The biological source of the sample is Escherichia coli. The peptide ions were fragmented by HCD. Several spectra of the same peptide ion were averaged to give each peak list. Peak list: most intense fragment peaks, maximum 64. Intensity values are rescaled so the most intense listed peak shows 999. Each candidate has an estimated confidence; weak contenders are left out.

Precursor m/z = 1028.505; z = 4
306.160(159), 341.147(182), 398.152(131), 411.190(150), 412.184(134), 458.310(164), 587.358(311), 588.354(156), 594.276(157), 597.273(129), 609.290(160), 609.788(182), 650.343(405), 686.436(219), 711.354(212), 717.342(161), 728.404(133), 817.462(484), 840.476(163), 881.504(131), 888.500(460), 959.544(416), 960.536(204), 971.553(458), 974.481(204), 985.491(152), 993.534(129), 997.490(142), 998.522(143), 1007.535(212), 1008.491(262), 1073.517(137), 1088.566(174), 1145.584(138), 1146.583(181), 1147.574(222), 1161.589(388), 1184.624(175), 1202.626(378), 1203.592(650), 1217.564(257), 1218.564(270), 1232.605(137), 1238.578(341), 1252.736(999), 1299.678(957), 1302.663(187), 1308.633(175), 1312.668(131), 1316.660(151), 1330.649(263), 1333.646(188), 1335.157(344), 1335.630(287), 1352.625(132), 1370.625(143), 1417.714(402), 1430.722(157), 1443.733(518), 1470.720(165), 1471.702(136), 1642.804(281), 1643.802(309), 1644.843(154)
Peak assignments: 458.31 -> y(4) | 587.36 -> y(5) | 817.46 -> y(7) | 888.50 -> y(8) | 959.54 -> y(9) | 1088.57 -> y(10) | 1202.63 -> y(12) | 1299.68 -> y(13) | 650.34 -> y(13)++ | 1430.72 -> y(14) | 1642.80 -> y(16) | 717.34 -> b(7) | 974.48 -> b(9) | 1217.56 -> b(11) | 609.29 -> b(11)++ | 1330.65 -> b(12) | 1443.73 -> b(13) | 1147.57 -> b(21)-NH3++ | 1302.66 -> a(12) | 341.15 -> int PGGE | 411.19 -> int PPES | 412.18 -> int PGGEA | 597.27 -> int PPESW | 588.35 -> y(5) iso1 | 609.79 -> b(11)++ iso1 | 960.54 -> y(9) iso1 | 1218.56 -> b(11) iso1 | 1643.80 -> y(16) iso1
Matches:
1. AGWMSALKEQDIIPPESWIGTGTPDMPGGEAAMVELLGR (prob. 90%)
Modified residues: none
Calculated monoisotopic mass: 4109.9901 Da
Stretches of unproven order: A1-L7, K8-E9, Q10-D11, P14-T23, P24-D25, M33-V34, L36-R39